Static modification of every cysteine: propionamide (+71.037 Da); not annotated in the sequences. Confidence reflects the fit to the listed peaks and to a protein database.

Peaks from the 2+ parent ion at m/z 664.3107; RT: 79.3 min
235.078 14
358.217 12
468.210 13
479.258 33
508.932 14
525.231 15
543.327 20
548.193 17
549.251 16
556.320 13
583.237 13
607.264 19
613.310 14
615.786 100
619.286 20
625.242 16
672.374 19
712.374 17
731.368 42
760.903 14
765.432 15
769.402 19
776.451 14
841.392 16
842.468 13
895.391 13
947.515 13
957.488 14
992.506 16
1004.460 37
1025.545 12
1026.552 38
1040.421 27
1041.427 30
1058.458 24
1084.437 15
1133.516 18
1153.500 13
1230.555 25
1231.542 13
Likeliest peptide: PPEGSEANEELR (confidence 0.99)
Modifications: none
Chemical formula: C54H86N16O23
Backbone bonds with an ion: 7 of 11
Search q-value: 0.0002
From protein: Protein kinase C beta type (PRKCB, P05771)
Position in protein: 291-302
Termini: one end was not made by the enzyme
Fragment matches:
- b5, 468.210
- y11-NH3^2, 607.264
- y11^2, 615.786
- y6, 731.368
- y9, 1004.460
- b10, 1040.421
- b10 M+1, 1041.427
- y10, 1133.516
- b11, 1153.500
- y11, 1230.555

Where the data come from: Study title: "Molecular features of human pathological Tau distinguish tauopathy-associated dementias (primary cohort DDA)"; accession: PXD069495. This one is from Homo sapiens. Sample details: material: cerebral cortex; clinical group: chronic traumatic encephalopathy; extract: sarkosyl-insoluble fraction. The peptides result from digestion with trypsin. Spectra were acquired on timsTOF Pro.